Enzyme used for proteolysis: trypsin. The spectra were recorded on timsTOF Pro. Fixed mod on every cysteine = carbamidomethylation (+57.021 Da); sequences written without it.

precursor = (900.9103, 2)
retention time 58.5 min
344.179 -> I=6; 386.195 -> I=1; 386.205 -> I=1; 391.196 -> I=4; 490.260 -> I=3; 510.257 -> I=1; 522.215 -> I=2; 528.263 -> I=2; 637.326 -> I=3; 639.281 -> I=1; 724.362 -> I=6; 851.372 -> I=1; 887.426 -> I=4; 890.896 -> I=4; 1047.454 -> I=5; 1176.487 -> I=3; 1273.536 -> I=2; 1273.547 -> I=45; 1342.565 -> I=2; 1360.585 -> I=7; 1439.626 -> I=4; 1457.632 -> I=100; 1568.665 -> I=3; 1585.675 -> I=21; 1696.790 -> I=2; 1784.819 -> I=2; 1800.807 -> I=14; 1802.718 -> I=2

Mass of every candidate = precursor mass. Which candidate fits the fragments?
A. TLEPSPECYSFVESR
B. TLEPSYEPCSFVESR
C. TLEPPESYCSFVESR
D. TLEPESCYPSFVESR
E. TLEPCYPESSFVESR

Chosen: A (TLEPSPECYSFVESR). Matched b and y ions per candidate: 12 for A, 9 for B, 8 for C, 7 for D and 7 for E.

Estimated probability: 99%
Peak assignments: 391.196 (y3), 490.260 (y4), 637.326 (y5), 724.362 (y6), 887.426 (y7), 1047.454 (y8), 1176.487 (y9), 1273.547 (y10), 1360.585 (y11), 1457.632 (y12), 344.179 (b3), 528.263 (b5), 1342.565 (y11-H2O), 1439.626 (y12-H2O), 1568.665 (y13-H2O), 510.257 (b5-H2O), 1800.807 (precursor)